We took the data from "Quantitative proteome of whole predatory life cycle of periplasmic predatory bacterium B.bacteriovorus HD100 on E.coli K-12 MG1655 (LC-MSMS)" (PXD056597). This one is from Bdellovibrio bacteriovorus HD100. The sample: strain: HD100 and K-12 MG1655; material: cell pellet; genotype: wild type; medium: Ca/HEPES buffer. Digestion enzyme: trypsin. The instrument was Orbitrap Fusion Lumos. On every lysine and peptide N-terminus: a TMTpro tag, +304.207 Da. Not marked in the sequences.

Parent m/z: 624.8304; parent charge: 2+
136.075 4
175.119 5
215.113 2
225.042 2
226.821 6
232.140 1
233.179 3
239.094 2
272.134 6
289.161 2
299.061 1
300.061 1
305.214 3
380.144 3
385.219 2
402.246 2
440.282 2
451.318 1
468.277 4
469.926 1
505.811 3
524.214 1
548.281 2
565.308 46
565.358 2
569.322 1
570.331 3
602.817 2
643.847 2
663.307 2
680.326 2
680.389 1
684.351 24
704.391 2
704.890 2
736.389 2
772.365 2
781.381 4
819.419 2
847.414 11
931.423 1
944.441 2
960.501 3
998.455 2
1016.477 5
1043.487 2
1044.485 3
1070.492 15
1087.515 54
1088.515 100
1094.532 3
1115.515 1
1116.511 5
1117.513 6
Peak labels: y_1+ +R 175.12; y_2+ +G 232.14; y_3+ +G 289.16; y_4+ +L 402.25; y_5+ +Y 565.31; y_7+ +TD 781.38; b_1+ +Y 468.28; b_2+ +T 569.32; b_3+ +D 684.35; b_4+ +Y 847.41; b_5+ +L 960.50; y_2-NH3+ 215.11; y_3-NH3+ 272.13; y_4-NH3+ 385.22; y_5-NH3+ 548.28; y_6-NH3+ 663.31; a_1+ 440.28; a_4+ 819.42; internal TDY 380.14; imm. Y 136.08; whole tag 305.21
Proposed sequence: YTDYLGGR, almost certain
Mods: only the fixed ones
Elemental formula: C50[13C]7H86N12[15N]2O17
Theoretical neutral mass: 1247.6471 Da
Intensity explained: 35%
Bond coverage: 7 of 7
Measured neutral mass: 1247.646 Da